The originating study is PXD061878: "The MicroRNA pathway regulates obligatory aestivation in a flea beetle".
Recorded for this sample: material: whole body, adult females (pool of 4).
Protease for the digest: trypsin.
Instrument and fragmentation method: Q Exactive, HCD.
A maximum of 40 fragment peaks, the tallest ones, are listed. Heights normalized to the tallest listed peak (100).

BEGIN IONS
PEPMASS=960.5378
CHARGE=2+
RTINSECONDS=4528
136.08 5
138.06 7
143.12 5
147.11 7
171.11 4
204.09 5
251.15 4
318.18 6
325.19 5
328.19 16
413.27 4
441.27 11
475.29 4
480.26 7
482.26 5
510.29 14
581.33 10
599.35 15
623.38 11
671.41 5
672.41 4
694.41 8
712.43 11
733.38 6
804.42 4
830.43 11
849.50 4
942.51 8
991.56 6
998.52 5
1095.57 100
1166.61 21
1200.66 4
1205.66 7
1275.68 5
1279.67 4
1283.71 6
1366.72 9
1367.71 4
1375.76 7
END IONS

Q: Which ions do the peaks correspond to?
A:
147.11	y1
328.19	b3
413.27	a4
441.27	b4
623.38	b6-H2O
830.43	y7
998.52	y9
1095.57	y10
1166.61	y11
1366.72	y13

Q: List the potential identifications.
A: LDVLLSLAPPAPQLESEK [firm, 99%]
Probable second peptide in the scan: KFGFPVGAATLADEVGIDVAAHIGPNLAK, charge 3, m/z 960.19; its peaks: b4 480.26, y6 599.35, y7 712.43, y8 849.50, y12 1205.66, b13 1275.68, y14 1375.76